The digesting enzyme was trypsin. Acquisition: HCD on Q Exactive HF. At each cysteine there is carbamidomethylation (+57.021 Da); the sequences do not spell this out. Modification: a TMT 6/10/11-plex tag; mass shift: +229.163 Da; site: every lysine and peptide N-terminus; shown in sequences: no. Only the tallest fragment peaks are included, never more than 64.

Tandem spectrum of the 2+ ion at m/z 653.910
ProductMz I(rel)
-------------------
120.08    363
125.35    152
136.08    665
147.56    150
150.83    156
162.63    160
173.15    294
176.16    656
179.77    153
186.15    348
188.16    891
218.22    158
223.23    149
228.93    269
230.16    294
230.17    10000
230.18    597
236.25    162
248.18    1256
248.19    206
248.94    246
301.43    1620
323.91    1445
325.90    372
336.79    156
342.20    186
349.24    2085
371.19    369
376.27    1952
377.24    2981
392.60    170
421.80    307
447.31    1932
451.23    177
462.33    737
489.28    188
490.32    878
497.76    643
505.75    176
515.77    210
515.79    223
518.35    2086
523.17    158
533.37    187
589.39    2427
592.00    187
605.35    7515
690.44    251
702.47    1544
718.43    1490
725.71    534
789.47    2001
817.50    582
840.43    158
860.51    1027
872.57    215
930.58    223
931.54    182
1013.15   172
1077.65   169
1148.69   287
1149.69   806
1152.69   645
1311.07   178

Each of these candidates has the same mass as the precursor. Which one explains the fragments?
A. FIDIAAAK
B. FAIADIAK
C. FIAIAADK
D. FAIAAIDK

Selected: A, FIDIAAAK.

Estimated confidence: very strong
Ions assigned: 120.08 is imm(F), 230.17 is intact tag, 342.20 is IDI internal, 349.24 is a1, 371.19 is DIAA internal, 376.27 is y1, 377.24 is b1, 447.31 is y2, 462.33 is a2, 490.32 is b2, 518.35 is y3, 589.39 is y4, 605.35 is b3, 690.44 is a4, 702.47 is y5, 718.43 is b4, 789.47 is b5, 817.50 is y6, 860.51 is b6, 930.58 is y7, 931.54 is b7